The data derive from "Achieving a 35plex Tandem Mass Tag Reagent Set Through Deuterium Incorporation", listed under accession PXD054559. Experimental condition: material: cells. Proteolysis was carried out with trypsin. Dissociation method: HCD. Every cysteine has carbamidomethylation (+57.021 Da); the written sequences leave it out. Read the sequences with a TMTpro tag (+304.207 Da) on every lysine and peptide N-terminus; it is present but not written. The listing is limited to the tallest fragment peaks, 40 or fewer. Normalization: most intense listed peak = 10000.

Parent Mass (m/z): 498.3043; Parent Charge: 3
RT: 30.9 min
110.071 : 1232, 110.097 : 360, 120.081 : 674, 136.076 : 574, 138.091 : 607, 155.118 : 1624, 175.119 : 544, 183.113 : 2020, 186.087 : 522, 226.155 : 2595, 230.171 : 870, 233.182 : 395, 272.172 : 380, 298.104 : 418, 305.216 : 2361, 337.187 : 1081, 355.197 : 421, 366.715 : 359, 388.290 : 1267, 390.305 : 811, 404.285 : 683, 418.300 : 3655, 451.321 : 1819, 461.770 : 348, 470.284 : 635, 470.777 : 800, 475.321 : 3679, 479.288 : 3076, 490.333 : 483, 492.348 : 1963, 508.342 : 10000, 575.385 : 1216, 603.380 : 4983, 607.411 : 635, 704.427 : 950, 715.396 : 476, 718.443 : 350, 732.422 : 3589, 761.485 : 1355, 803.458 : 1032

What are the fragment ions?
mz,ion
155.118,internal T[-18.0106]V-CO
183.113,internal T[-18.0106]V
186.087,internal GQ
305.216,tag ion
390.305,a1
418.300,b1
451.321,y1
475.321,b2
490.333,y2-H2O
508.342,y2
575.385,a3
603.380,b3
607.411,y3
704.427,a4
715.396,b4-NH3
732.422,b4
761.485,y5
803.458,b5

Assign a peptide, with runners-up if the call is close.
{"LGQEAT[-18.0106]VGK": "fairly confident"}

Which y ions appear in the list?
y1, y2, y3 and y5.

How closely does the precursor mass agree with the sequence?
Using the theoretical m/z of 498.3042, one obtains an error of +0.3 ppm.

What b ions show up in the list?
b1, b2, b3, b4 and b5.